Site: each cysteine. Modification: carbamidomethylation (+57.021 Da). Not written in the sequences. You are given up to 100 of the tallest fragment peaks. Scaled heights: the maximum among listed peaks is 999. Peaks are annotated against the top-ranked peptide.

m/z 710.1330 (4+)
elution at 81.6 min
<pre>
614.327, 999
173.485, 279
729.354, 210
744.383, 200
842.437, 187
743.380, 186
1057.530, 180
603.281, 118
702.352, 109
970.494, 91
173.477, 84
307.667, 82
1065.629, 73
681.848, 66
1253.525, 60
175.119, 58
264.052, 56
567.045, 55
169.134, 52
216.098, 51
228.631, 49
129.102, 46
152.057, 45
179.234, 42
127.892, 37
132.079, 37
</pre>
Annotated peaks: 175.12 [y1], 614.33 [y5], 307.67 [y5(2+)], 729.35 [y6], 842.44 [y7], 970.49 [y8], 1057.53 [y9], 603.28 [b6], 702.35 [b7], 216.10 [SQ internal]
Assignment: AAM[Oxidation]EALVVEVTKQPAIISQLDPVNER
Reliability: probable, 90%
Next best: -
Modified residues: oxidation on M3
Calculated mass: 2836.5004 Da
Mass error: +0.9 ppm
Intensity explained: 60%
Cleavages seen: 8 of 25
Species: Homo sapiens

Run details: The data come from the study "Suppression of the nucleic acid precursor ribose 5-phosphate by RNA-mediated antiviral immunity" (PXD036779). The sample was taken from Homo sapiens. Sample conditions: strain: HEK293 (PKR suppressed); material: cells; time: 48 h after transfection; extract: GFP-Trap pull-down, tryptic digest. Protease: trypsin. Instrument for these spectra: Orbitrap Fusion.